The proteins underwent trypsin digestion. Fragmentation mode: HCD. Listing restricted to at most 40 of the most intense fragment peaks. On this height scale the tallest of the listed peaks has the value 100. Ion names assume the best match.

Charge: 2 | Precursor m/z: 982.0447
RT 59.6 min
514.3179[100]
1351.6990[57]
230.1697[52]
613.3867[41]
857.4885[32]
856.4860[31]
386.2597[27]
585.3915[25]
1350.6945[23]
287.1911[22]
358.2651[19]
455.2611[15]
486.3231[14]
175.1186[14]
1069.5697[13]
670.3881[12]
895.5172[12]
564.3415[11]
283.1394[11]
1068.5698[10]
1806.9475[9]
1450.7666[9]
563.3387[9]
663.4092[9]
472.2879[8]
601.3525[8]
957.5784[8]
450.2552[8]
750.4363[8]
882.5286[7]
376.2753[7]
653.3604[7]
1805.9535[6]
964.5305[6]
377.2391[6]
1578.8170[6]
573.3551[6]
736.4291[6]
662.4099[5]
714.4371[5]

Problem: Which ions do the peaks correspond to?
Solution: y1+ +R 175.1186; y4+ +PSL 472.2879; y6+ +PT 670.3881; y8+ +SV 856.4860; y10+ +PD 1068.5698; y13+ +PAN 1350.6945; b1+ +[TMT6plex]-G 287.1911; b2+ +V 386.2597; b3+ +Q 514.3179; b4+ +V 613.3867; b7+ +PAN 895.5172; y4-NH3+ 455.2611; y6-NH3+ 653.3604; a2+ 358.2651; a3+ 486.3231; a4+ 585.3915; internal PAN 283.1394; intact tag 230.1697; y8+ 13C 857.4885

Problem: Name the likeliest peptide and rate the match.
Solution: [TMT6plex]-GVQVPANPDSVPTPSLR, very high

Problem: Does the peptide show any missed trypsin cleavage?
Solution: There are none.

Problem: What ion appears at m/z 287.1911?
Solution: What appears at m/z 287.1911 is b1+, namely the first residue (G), charge 1+.